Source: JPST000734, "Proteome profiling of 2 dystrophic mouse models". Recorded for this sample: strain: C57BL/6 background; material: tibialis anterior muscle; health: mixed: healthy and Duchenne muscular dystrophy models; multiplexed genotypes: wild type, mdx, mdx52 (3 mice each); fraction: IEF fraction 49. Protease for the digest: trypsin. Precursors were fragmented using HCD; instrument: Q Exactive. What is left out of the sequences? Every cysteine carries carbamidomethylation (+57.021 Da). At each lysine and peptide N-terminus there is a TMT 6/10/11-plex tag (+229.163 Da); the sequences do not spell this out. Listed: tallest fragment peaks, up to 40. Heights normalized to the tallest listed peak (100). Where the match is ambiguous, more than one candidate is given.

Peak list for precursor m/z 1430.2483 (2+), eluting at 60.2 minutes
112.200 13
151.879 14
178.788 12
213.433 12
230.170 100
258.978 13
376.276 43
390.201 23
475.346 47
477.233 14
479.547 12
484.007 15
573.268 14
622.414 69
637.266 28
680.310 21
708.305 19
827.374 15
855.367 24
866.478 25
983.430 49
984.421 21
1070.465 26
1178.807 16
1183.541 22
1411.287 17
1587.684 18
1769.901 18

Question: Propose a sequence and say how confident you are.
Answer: CSCAFQSLLPLYGPAVEDFVK (prob. 99%)

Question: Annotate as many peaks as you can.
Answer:
intact tag: 230.170
y1: 376.276
b1: 390.201
y2: 475.346
b2: 477.233
y3: 622.414
b3: 637.266
a4: 680.310
b4: 708.305
a5: 827.374
b5: 855.367
y5: 866.478
b6: 983.430
b7: 1070.465
b8: 1183.541

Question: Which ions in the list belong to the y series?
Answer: y1, y2, y3 and y5.

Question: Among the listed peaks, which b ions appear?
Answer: b1, b2, b3, b4, b5, b6, b7 and b8.

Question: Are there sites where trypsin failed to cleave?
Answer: No, none.